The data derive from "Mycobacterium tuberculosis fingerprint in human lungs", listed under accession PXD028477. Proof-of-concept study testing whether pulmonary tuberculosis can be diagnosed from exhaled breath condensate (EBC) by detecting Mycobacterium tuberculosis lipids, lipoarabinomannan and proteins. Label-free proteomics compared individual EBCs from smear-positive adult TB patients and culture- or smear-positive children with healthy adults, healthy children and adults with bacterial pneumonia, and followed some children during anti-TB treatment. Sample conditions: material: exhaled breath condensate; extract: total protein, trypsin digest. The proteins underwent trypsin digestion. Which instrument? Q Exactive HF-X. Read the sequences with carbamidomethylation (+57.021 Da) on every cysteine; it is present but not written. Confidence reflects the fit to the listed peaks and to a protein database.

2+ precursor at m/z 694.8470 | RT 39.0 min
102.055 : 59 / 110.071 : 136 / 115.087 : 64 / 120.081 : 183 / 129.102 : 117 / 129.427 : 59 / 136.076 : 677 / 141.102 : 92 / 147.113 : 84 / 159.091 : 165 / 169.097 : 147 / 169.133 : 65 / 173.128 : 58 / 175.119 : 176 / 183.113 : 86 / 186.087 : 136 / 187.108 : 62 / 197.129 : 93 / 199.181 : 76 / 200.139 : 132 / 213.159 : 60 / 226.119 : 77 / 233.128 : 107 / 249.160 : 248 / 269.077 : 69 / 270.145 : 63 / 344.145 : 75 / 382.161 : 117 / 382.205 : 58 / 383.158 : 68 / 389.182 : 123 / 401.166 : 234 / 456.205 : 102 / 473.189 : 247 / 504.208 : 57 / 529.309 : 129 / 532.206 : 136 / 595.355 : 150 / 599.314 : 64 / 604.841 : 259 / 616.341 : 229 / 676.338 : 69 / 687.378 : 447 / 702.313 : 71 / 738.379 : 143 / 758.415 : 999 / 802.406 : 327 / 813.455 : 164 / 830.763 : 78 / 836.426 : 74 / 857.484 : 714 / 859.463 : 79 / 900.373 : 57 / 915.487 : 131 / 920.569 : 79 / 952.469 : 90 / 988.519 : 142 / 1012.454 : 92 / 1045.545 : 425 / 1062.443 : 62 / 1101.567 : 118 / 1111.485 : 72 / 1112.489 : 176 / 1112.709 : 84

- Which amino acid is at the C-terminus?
  Arginine, written R.

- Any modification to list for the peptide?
  No, there is none to report.

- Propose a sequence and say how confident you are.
  DDIGMVAASPVASR [very high]

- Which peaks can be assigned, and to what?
  175.119 -> y1, 344.145 -> b3, 383.158 -> b4-H2O, 401.166 -> b4, 504.208 -> a5, 529.309 -> y5, 532.206 -> b5, 599.314 -> y6-NH3, 616.341 -> y6, 687.378 -> y7, 702.313 -> b7, 758.415 -> y8, 857.484 -> y9, 988.519 -> y10, 1045.545 -> y11

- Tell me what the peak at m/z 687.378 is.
  Peak at m/z 687.378, assigned y7: the last 7 residues (ASPVASR), charge 1+.